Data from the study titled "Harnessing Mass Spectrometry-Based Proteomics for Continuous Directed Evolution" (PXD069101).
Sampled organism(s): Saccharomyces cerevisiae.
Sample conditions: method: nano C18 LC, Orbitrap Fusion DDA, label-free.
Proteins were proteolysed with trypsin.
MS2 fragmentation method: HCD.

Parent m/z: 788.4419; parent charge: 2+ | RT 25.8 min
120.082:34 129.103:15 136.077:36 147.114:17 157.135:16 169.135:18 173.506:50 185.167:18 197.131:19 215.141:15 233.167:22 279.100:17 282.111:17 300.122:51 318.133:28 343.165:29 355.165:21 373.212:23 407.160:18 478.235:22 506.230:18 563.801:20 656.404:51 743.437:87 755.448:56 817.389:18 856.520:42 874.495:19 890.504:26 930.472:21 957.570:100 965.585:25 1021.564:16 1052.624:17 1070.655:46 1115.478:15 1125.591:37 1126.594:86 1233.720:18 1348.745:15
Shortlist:
* AGVDYLTISPALLDK: very strong, 99%
Mods: none | Molecular formula: C72H118N16O23 | Theoretical neutral mass: 1574.8556 Da | Matched intensity: 41% | Source protein: Transaldolase (TAL1, P15019) | Species: Saccharomyces cerevisiae | Precursor neutral mass: 1574.869 Da | Peptide ends: one end was not made by the enzyme
Marked peaks:
120.082 34 ?
129.103 15 y1-H2O
136.077 36 immonium Y
147.114 17 y1
157.135 16 ?
169.135 18 ?
173.506 50 ?
185.167 18 ?
197.131 19 ?
215.141 15 ?
233.167 22 ?
279.100 17 ?
282.111 17 ?
300.122 51 ?
318.133 28 ?
343.165 29 b4
355.165 21 ?
373.212 23 ?
407.160 18 ?
478.235 22 a5
506.230 18 b5
563.801 20 ?
656.404 51 y6
743.437 87 y7
755.448 56 ?
817.389 18 ?
856.520 42 y8
874.495 19 ?
890.504 26 ?
930.472 21 ?
957.570 100 y9
965.585 25 ?
1021.564 16 ?
1052.624 17 ?
1070.655 46 y10
1115.478 15 ?
1125.591 37 ?
1126.594 86 ?
1233.720 18 y11
1348.745 15 y12